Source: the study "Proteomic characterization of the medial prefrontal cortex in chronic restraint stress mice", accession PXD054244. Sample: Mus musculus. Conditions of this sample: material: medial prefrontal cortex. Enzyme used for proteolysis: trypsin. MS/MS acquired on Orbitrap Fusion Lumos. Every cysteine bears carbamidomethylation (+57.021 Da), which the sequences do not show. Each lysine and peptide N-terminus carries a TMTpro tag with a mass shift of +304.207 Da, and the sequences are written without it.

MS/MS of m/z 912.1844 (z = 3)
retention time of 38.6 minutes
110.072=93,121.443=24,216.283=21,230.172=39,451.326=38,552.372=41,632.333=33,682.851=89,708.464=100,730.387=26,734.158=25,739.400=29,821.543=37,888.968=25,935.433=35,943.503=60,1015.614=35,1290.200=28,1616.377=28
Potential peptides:
- RTGETGVEETILEGHLGVTK (prob. 90%)
Calculated mass: 2733.5158 Da
Mass error: +5.7 ppm
Explained intensity: 68%
Cleavages seen: 9 of 19
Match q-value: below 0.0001
Observed mass: 2733.531 Da
Marked peaks:
  708.464 y4
  110.072 imm H
  682.851 b10++
  552.372 y2
  451.326 y1
  821.543 y5
  1015.614 y7
  632.333 b9++
  739.400 b11++
  730.387 b11-H2O++
  888.968 b14++